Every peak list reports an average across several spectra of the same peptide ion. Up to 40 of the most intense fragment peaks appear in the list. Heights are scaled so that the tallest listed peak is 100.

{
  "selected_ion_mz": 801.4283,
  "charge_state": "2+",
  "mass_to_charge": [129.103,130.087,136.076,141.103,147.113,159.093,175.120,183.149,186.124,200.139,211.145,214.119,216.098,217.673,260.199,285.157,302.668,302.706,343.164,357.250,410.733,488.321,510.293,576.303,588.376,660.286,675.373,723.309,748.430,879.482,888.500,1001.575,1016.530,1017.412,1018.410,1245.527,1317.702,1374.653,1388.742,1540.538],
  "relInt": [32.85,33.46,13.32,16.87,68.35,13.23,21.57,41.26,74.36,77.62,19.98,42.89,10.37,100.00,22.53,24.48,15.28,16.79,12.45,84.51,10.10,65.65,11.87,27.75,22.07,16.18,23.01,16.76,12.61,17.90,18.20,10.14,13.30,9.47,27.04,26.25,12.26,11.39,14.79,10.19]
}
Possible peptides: {"NVATTNLNVVSNIDK": "99%"}
Chemical formula: C67H116N20O25
Calculated monoisotopic mass: 1600.8420 Da
Share of listed intensity explained: 35%
Bonds covered: 7 of 14
Annotated peaks: 129.103 = y1-H2O; 130.087 = y1-NH3; 147.113 = y1; 186.124 = a2; 214.119 = b2; 285.157 = b3; 343.164 = internal-NID; 576.303 = y5; 675.373 = y6; 888.500 = y8; 1001.575 = y9; 1317.702 = y12; 1388.742 = y13

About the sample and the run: Species sampled: Escherichia coli. Precursors were fragmented using HCD.